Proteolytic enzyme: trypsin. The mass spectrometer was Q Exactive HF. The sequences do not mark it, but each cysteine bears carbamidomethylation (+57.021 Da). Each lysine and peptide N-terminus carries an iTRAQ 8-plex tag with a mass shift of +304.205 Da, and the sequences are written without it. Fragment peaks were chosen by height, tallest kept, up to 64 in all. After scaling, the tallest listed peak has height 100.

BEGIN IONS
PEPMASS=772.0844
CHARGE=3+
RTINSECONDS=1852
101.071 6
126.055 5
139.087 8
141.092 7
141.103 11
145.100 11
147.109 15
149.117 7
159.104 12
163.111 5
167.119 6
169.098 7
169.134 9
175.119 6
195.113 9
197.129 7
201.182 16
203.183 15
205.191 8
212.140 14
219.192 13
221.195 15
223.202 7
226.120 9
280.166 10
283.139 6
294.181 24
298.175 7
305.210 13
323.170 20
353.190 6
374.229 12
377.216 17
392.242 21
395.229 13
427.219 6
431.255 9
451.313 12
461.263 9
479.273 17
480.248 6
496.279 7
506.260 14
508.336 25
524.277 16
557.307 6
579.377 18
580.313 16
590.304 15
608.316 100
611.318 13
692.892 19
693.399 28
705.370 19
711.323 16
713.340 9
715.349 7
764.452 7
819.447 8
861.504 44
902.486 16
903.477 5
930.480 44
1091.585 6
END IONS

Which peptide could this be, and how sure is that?
SSEPPQPPVTEPANAGK [very strong, 99%]

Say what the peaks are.
101.07 → imm Q
141.10 → internal PA-CO
167.12 → internal PP-CO
169.10 → internal PA
169.13 → internal PV-CO
195.11 → internal PP
197.13 → internal PV
280.17 → internal PVT-H2O
283.14 → internal PAN
294.18 → internal PPV
298.18 → internal PVT
305.21 → whole tag
323.17 → internal PPQ
392.24 → b1
395.23 → internal PPVT
427.22 → internal PVTE
431.26 → y6^2
451.31 → y1
461.26 → b2-H2O
479.27 → b2
508.34 → y2
579.38 → y3
590.30 → b3-H2O
608.32 → b3
692.89 → y11^2
693.40 → y11^2 isotope
705.37 → b4
764.45 → y5
861.50 → y6
902.49 → a6
930.48 → b6
1091.59 → y8

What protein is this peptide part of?
General transcription factor II-I (GTF2I, A0A452DXC3), residues 327 to 343; number of other genes with the same peptide: 3.

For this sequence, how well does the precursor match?
Compared with the calculated m/z (772.0881), the error amounts to -4.8 ppm.